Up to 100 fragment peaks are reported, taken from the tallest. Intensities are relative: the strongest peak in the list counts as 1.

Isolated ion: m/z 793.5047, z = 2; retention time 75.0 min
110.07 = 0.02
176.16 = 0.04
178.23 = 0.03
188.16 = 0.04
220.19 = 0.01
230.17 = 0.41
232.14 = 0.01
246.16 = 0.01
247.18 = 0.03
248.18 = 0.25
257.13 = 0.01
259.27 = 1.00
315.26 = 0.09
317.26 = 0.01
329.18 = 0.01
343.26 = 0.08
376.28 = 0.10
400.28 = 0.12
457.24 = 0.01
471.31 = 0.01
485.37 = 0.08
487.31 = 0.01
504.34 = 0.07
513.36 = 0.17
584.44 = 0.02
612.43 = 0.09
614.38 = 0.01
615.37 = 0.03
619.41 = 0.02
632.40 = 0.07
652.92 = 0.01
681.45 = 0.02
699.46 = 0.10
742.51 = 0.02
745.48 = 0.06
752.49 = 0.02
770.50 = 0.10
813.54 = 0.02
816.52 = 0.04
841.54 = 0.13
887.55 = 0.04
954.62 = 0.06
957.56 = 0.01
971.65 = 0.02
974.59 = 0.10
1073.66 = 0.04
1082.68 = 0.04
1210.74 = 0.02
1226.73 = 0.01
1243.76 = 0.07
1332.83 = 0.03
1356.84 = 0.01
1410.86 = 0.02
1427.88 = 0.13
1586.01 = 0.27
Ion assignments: {"376.28": "y1 +K[+229.1629]", "504.34": "y2 +Q", "632.40": "y3 +Q", "745.48": "y4 +L", "816.52": "y5 +A", "887.55": "y6 +A", "974.59": "y7 +S", "1073.66": "y8 +V", "1243.76": "y10 +GL", "343.26": "b1 +[+229.1629]-I", "400.28": "b2 +G", "513.36": "b3 +L", "612.43": "b4 +V", "699.46": "b5 +S", "770.50": "b6 +A", "841.54": "b7 +A", "954.62": "b8 +L", "1082.68": "b9 +Q", "1210.74": "b10 +Q", "487.31": "y2-NH3", "614.38": "y3-H2O", "615.37": "y3-NH3", "957.56": "y7-NH3", "1226.73": "y10-NH3", "681.45": "b5-H2O", "752.49": "b6-H2O", "315.26": "a1", "485.37": "a3", "584.44": "a4", "742.51": "a6", "813.54": "a7", "1586.01": "precursor", "257.13": "int. QQ", "329.18": "int. VSAA", "230.17": "whole tag"}
Potential peptides:
  [+229.1629]-IGLVSAALQQK[+229.1629] (secure, 99%)
Modifications: a TMT 6/10/11-plex tag on the N-terminus and a TMT 6/10/11-plex tag on K11
Chemical formula: C66[13C]8H130N16[15N]2O19
Matched intensity: 60%
Backbone bonds with an ion: 10 of 10
Source protein: Uncharacterized ABC transporter ATP-binding protein YlmA (ylmA, O31723)
Location: 79-89
Organism: Bacillus subtilis
Precursor neutral mass: 1584.995 Da
Residues whose order the peaks leave open: none

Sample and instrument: Species sampled: Bacillus subtilis PY79. The sample: strain: PY79; material: mature spores; extract: high pH reversed-phase peptide fraction; fraction: 8. Digestion enzyme: trypsin. These spectra were measured on Orbitrap Fusion.